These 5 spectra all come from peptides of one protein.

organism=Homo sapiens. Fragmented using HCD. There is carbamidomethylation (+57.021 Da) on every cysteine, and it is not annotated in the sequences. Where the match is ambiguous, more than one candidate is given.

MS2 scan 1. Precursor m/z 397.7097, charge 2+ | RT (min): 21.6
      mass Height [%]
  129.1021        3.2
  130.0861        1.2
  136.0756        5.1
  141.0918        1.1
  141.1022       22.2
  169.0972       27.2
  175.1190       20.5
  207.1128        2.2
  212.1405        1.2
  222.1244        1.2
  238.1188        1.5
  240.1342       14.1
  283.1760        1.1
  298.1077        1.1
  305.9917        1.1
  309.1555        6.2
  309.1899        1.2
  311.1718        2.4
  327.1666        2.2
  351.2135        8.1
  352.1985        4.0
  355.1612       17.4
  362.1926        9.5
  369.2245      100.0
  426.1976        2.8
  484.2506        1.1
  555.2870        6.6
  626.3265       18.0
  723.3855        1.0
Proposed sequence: APAADPPR
Confidence: almost certain
Annotation: 369.2245 (y3+) | 169.0972 (b2+) | 141.1022 (a2+) | 175.1190 (y1+) | 626.3265 (y6+) | 355.1612 (internal PAAD) | 240.1342 (b3+) | 362.1926 (y7++) | 351.2135 (y3-H2O+) | 555.2870 (y5+) | 352.1985 (y3-NH3+) | 426.1976 (b5+) | 311.1718 (b4+) | 222.1244 (b3-H2O+) | 212.1405 (a3+) | 484.2506 (y4+) | 283.1760 (a4+) | 723.3855 (y7+)

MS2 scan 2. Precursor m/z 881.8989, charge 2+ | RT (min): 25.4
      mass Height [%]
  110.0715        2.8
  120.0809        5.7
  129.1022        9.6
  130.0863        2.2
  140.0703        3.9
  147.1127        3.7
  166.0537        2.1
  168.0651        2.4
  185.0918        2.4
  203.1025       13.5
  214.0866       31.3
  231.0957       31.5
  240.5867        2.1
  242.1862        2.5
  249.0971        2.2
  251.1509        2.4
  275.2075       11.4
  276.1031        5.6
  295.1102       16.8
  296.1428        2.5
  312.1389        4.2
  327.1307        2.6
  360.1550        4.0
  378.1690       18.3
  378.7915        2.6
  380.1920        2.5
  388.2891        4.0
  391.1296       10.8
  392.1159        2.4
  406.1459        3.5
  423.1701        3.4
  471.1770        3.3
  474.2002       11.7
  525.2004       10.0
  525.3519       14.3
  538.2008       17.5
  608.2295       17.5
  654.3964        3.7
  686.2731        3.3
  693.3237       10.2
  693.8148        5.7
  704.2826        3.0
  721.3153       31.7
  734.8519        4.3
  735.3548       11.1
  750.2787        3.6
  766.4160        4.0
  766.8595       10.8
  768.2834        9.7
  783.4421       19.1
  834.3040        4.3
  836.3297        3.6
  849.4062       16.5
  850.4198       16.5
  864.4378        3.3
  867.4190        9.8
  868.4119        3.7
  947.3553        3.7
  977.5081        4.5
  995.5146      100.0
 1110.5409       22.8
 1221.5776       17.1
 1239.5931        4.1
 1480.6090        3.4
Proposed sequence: TEFM[Oxidation]QDPDEEHLKK
Confidence: almost certain
Annotation: 995.5146 (y8+) | 721.3153 (internal PDEEHL) | 231.0957 (b2+) | 1110.5409 (y9+) | 783.4421 (y6+) | 378.1690 (b3+) | 608.2295 (internal PDEEH) | 1221.5776 (y10-NH3+) | 295.1102 (internal FM[Oxidation]) | 525.3519 (y4+) | 203.1025 (a2+) | 275.2075 (y2+) | 391.1296 (internal M[Oxidation]QD) | 766.8595 (y12++) | 693.3237 (y11++) | 525.2004 (b4+) | 768.2834 (b6+) | 129.1022 (y1-H2O+) | 120.0809 (imm. F) | 276.1031 (internal M[Oxidation]Q) | 977.5081 (y8-H2O+) | 734.8519 (y12-CH4SO++) | 360.1550 (b3-H2O+) | 388.2891 (y3+) | 766.4160 (y6-NH3+) | 147.1127 (y1+) | 654.3964 (y5+) | 750.2787 (b6-H2O+) | 423.1701 (internal FM[Oxidation]Q) | 110.0715 (imm. H) | 242.1862 (internal LK) | 380.1920 (internal EHL) | 251.1509 (internal HL) | 130.0863 (y1-NH3+)

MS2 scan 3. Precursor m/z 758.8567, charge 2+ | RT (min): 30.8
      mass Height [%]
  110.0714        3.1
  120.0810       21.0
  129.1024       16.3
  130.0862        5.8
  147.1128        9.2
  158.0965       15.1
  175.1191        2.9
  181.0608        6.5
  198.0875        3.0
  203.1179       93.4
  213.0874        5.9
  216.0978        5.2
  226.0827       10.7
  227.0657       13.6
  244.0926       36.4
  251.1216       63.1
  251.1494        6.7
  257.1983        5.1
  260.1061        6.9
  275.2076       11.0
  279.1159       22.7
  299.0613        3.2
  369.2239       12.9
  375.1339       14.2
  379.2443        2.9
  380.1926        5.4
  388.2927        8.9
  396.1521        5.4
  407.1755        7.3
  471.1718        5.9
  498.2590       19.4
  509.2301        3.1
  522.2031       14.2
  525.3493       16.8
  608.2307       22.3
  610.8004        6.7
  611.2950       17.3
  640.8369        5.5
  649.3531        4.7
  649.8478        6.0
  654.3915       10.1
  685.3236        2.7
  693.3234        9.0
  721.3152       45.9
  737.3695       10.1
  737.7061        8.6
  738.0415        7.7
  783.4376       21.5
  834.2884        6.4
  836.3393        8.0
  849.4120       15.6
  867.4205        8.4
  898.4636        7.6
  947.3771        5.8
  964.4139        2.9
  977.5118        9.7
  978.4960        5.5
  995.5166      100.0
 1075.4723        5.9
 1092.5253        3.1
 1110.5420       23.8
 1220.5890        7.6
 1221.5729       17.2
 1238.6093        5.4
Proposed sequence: FMQDPDEEHLKK
Confidence: almost certain
Annotation: 995.5166 (y8+) | 251.1216 (a2+) | 721.3152 (internal PDEEHL) | 244.0926 (internal QD) | 1110.5420 (y9+) | 279.1159 (b2+) | 608.2307 (internal PDEEH) | 783.4376 (y6+) | 120.0810 (imm. F) | 498.2590 (y8++) | 611.2950 (y10-NH3++) | 1221.5729 (y10-NH3+) | 525.3493 (y4+) | 129.1024 (y1-H2O+) | 522.2031 (b4+) | 375.1339 (internal MQD) | 275.2076 (y2+) | 654.3915 (y5+) | 977.5118 (y8-H2O+) | 147.1128 (y1+) | 388.2927 (y3+) | 1220.5890 (y10-H2O+) | 898.4636 (y7+) | 407.1755 (b3+) | 260.1061 (internal MQ) | 251.1494 (internal HL) | 610.8004 (y10-H2O++) | 213.0874 (internal DP) | 471.1718 (internal PDEE) | 130.0862 (y1-NH3+) | 978.4960 (y8-NH3+) | 396.1521 (internal EEH) | 1238.6093 (y10+) | 380.1926 (internal EHL) | 216.0978 (internal QD-CO) | 257.1983 (y2-H2O+) | 110.0714 (imm. H) | 1092.5253 (y9-H2O+) | 379.2443 (internal HLK) | 685.3236 (y11++)

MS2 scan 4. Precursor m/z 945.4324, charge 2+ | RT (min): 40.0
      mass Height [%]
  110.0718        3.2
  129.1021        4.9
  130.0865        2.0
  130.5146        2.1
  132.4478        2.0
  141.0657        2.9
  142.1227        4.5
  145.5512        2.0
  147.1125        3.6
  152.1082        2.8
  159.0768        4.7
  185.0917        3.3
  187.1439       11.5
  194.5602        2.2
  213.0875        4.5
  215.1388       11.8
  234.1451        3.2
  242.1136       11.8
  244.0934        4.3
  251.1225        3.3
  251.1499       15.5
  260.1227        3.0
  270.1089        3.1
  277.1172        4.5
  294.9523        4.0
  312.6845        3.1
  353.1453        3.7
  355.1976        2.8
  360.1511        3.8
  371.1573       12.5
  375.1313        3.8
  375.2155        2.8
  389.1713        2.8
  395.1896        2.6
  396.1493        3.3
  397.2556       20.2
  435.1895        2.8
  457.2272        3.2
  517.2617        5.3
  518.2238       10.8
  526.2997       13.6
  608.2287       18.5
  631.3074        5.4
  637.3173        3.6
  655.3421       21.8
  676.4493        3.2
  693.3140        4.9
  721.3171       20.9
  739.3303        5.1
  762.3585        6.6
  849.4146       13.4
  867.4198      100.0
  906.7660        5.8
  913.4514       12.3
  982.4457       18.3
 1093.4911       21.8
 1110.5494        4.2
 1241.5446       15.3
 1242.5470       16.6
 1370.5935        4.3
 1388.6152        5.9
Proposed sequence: LTGTEFMQDPDEEHLK
Confidence: almost certain
Annotation: 867.4198 (y7+) | 655.3421 (y5+) | 721.3171 (internal PDEEHL) | 397.2556 (y3+) | 608.2287 (internal PDEEH) | 982.4457 (y8+) | 1242.5470 (y10+ 13C) | 251.1499 (internal HL) | 1241.5446 (y10+) | 526.2997 (y4+) | 849.4146 (y7-H2O+) | 242.1136 (internal TGT-H2O) | 215.1388 (b2+) | 187.1439 (a2+) | 1388.6152 (y11+) | 631.3074 (b6-H2O+) | 129.1021 (y1-H2O+) | 159.0768 (internal TG) | 277.1172 (internal EF) | 213.0875 (internal DP) | 244.0934 (internal QD) | 1370.5935 (y11-H2O+) | 375.1313 (internal MQD) | 147.1125 (y1+) | 396.1493 (internal EEH) | 185.0917 (internal DP-CO) | 110.0718 (imm. H) | 260.1227 (internal TGT) | 141.0657 (internal TG-H2O) | 355.1976 (b4-H2O+) | 435.1895 (internal GTEF) | 130.0865 (y1-NH3+)

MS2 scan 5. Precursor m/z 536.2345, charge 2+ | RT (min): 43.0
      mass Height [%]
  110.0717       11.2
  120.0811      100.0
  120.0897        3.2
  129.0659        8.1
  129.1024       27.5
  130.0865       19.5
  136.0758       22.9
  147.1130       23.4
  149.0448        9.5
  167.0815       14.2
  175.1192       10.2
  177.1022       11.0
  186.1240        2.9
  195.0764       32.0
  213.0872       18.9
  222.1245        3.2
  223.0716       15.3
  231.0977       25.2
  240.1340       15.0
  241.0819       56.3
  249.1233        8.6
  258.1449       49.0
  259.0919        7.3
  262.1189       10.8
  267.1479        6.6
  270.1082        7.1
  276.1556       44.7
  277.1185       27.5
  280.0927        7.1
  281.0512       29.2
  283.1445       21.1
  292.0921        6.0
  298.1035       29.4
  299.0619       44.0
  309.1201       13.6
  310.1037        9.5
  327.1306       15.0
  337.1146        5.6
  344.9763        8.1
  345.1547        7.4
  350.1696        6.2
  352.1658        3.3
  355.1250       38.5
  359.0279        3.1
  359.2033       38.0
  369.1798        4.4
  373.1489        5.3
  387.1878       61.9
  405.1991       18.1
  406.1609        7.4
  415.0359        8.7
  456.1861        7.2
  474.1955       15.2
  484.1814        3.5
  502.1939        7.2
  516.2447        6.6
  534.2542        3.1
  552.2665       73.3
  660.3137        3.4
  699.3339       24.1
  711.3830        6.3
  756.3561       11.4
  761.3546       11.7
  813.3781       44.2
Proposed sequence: EEGGFFEEK
Confidence: almost certain
Annotation: 120.0811 (imm. F) | 552.2665 (y4+) | 387.1878 (y3-H2O+) | 241.0819 (b2-H2O+) | 258.1449 (y2-H2O+) | 276.1556 (y2+) | 813.3781 (y7+) | 355.1250 (b4-H2O+) | 298.1035 (b3-H2O+) | 129.1024 (y1-H2O+) | 277.1185 (internal FE) | 231.0977 (a2+) | 699.3339 (y5+) | 147.1130 (y1+) | 130.0865 (y1-NH3+) | 405.1991 (y3+) | 756.3561 (y6+) | 262.1189 (internal GGF) | 249.1233 (internal FE-CO) | 406.1609 (internal FEE) | 259.0919 (b2+) | 502.1939 (b5-H2O+) | 350.1696 (y5++) | 352.1658 (internal GFF) | 534.2542 (y4-H2O+)

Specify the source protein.
PDZ and LIM domain protein 7 (PDLIM7, Q9NR12).

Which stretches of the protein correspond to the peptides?
APAADPPR (96-103), LTGTEFMQDPDEEHLK (173-188), TEFMQDPDEEHLKK (176-189), FMQDPDEEHLKK (178-189), EEGGFFEEK (316-324).

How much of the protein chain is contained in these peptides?
Residues covered: 34; residues in the protein: 457; coverage: 7%.